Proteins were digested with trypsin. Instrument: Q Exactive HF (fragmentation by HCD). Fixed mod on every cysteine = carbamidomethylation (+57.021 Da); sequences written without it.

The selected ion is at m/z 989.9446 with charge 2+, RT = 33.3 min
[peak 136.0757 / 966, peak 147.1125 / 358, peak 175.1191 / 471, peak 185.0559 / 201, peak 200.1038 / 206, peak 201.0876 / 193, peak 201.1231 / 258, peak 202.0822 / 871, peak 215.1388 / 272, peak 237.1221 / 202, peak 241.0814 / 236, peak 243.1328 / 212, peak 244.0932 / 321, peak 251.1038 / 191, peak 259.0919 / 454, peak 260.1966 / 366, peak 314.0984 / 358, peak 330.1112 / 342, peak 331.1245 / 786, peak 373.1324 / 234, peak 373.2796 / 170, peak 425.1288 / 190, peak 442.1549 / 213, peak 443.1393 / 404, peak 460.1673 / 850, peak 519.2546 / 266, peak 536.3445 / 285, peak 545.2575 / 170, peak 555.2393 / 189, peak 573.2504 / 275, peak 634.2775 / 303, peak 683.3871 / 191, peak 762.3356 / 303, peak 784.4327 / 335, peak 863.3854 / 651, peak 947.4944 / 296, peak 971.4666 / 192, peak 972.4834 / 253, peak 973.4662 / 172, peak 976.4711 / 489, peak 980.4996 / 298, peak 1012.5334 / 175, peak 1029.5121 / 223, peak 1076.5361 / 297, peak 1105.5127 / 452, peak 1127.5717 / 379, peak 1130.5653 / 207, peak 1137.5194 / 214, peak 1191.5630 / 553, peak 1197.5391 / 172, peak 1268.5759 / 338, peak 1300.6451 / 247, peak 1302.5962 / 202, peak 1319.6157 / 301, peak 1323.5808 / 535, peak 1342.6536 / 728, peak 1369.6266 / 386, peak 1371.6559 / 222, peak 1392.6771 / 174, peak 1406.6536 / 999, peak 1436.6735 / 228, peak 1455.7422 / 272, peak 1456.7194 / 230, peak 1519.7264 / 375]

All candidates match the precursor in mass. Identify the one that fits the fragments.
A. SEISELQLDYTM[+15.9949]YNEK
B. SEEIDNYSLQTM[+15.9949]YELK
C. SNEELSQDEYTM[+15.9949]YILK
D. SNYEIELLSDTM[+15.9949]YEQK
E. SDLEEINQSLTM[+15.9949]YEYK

Answer: C, SNEELSQDEYTM[+15.9949]YILK.

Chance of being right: 90%
Ion assignments: 136.0757 -> immonium Y, 147.1125 -> y(1), 185.0559 -> b(2)-17, 201.1231 -> int. LS, 202.0822 -> b(2), 215.1388 -> int. EL-28, 241.0814 -> int. EE-18, 243.1328 -> int. EL, 244.0932 -> int. NE, 259.0919 -> int. EE, 260.1966 -> y(2), 314.0984 -> b(3)-17, 331.1245 -> b(3), 373.1324 -> int. NEE, 373.2796 -> y(3), 442.1549 -> b(4)-18, 443.1393 -> b(4)-17, 460.1673 -> b(4), 536.3445 -> y(4), 545.2575 -> a(5), 555.2393 -> b(5)-18, 573.2504 -> b(5), 683.3871 -> y(5), 784.4327 -> y(6), 947.4944 -> y(7), 1012.5334 -> y(8)-64, 1076.5361 -> y(8), 1191.5630 -> y(9), 1302.5962 -> y(10)-17, 1319.6157 -> y(10), 1342.6536 -> y(11)-64, 1406.6536 -> y(11), 1455.7422 -> y(12)-64, 1519.7264 -> y(12)